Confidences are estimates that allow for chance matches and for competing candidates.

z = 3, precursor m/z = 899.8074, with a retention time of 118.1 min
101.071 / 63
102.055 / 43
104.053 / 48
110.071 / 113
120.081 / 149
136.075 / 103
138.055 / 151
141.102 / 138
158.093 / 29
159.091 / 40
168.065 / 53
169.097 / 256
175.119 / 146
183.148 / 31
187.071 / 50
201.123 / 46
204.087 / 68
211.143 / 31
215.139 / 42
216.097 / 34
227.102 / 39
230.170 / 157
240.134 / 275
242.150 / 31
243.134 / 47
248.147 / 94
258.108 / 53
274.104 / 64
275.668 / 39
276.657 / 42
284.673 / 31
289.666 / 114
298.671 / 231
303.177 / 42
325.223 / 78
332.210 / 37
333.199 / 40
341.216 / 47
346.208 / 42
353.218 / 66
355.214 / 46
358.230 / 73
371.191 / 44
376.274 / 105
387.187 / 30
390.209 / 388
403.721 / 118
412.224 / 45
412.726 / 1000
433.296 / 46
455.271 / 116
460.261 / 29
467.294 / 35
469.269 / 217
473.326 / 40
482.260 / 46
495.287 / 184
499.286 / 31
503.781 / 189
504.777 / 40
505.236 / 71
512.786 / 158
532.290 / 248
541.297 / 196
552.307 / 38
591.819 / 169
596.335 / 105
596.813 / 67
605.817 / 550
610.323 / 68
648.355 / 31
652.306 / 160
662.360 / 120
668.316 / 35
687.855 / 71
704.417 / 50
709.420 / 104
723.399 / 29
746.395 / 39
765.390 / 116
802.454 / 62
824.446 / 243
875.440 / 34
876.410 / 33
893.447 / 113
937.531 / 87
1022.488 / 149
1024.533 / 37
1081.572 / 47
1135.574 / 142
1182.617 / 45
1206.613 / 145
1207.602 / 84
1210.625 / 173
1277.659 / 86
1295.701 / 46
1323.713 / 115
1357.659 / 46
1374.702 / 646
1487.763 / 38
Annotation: [(175.12, "y1"), (303.18, "y2"), (390.21, "y3"), (505.24, "y4"), (652.31, "y5"), (765.39, "y6"), (893.45, "y7"), (1022.49, "y8"), (1135.57, "y9"), (1206.61, "y10"), (1277.66, "y11"), (1374.70, "y12"), (687.86, "y12(2+)"), (358.23, "b2"), (495.29, "b3"), (248.15, "b3(2+)"), (596.34, "b4"), (298.67, "b4(2+)"), (709.42, "b5"), (355.21, "b5(2+)"), (824.45, "b6"), (412.73, "b6(2+)"), (937.53, "b7"), (469.27, "b7(2+)"), (512.79, "b8(2+)"), (541.30, "b9(2+)"), (1210.63, "b10"), (605.82, "b10(2+)"), (1323.71, "b11"), (662.36, "b11(2+)"), (158.09, "y1-17"), (875.44, "y7-18"), (289.67, "b4-18(2+)"), (346.21, "b5-18(2+)"), (403.72, "b6-18(2+)"), (460.26, "b7-18(2+)"), (503.78, "b8-18(2+)"), (532.29, "b9-18(2+)"), (596.81, "b10-18(2+)"), (467.29, "a3"), (141.10, "internal-PA-28"), (169.10, "internal-PA"), (183.15, "internal-LP-28"), (187.07, "internal-GE"), (201.12, "internal-LS"), (211.14, "internal-LP"), (215.14, "internal-TL"), (216.10, "internal-SQ"), (240.13, "internal-PAA"), (242.15, "internal-QI"), (243.13, "internal-EL"), (258.11, "internal-EQ"), (274.10, "internal-SGE"), (353.22, "internal-LPAA"), (371.19, "internal-LEQ"), (387.19, "internal-LSGE"), (482.26, "internal-PAALE"), (610.32, "internal-PAALEQ"), (101.07, "immonium Q"), (102.06, "immonium E"), (110.07, "immonium H"), (120.08, "immonium F"), (230.17, "whole tag")]
First choice: (+229.16)-GAHTLDLSGELPAALEQIFDSQR, firm
Modifications: a TMT 6/10/11-plex tag on the N-terminus | Formula: C115[13C]4H190N31[15N]O39 | Theoretical neutral mass: 2696.3972 Da | Backbone bonds with an ion: 21 of 22 | Protein: Galectin-3-binding protein (CANT1, A0A8C0RWJ2) | Protein positions: 506-528 | Taxon: Canis lupus | Neutral mass: 2696.400 Da

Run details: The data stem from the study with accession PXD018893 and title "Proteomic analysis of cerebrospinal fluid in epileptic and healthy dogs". Material from Canis lupus familiaris was analysed. Cerebrospinal fluid proteomes of healthy dogs, dogs with idiopathic epilepsy with or without antiepileptic medication, and dogs with seizures due to structural brain abnormalities were compared. Individual samples were TMT-labelled and multiplexed with a pooled internal standard. Experimental condition: material: cerebrospinal fluid. For digestion, trypsin was used. The data come from Q Exactive Plus.